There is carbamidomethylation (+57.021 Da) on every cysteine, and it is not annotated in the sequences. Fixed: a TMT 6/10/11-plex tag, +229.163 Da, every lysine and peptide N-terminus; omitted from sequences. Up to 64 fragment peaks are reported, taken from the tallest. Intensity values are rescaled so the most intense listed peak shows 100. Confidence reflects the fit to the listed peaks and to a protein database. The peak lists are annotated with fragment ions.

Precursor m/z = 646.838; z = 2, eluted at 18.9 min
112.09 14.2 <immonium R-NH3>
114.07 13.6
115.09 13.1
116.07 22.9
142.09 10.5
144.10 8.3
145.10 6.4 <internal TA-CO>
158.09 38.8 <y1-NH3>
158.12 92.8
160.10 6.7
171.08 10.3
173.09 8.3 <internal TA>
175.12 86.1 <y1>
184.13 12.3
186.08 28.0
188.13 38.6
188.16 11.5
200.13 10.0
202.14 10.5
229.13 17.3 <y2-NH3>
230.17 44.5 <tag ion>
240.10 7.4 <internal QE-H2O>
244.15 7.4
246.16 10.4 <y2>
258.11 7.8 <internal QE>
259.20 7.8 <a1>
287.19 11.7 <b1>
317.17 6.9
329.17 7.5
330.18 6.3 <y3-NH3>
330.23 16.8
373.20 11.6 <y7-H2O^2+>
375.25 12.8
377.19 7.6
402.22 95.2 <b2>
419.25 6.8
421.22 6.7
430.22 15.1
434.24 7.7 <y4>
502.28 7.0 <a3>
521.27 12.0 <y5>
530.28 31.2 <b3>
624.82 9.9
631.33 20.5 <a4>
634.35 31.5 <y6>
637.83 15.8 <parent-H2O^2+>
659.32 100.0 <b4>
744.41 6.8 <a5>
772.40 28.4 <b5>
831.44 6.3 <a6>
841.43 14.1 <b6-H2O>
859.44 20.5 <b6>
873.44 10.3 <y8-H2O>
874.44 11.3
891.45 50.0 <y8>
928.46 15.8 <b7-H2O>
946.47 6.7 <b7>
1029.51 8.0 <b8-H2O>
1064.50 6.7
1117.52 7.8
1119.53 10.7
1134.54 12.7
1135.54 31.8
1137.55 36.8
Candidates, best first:
* GDQELSSTAR (99%)
Mods: only the fixed ones | Chemical formula: C49[13C]4H90N15[15N]O21 | Monoisotopic mass: 1291.6571 Da | Matched intensity: 60% | Cleavages seen: 9 of 9 | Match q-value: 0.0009 | Protein's organism: Mus musculus | Order taken from the database: none

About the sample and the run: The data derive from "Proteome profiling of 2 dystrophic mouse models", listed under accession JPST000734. The sample was taken from Mus musculus. Conditions of this sample: strain: C57BL/6 background; material: tibialis anterior muscle; health: mixed: healthy and Duchenne muscular dystrophy models; multiplexed genotypes: wild type, mdx, mdx52 (3 mice each); fraction: IEF fraction 32. The peptides come from proteins digested with trypsin. Note that the data were acquired on Q Exactive with HCD fragmentation.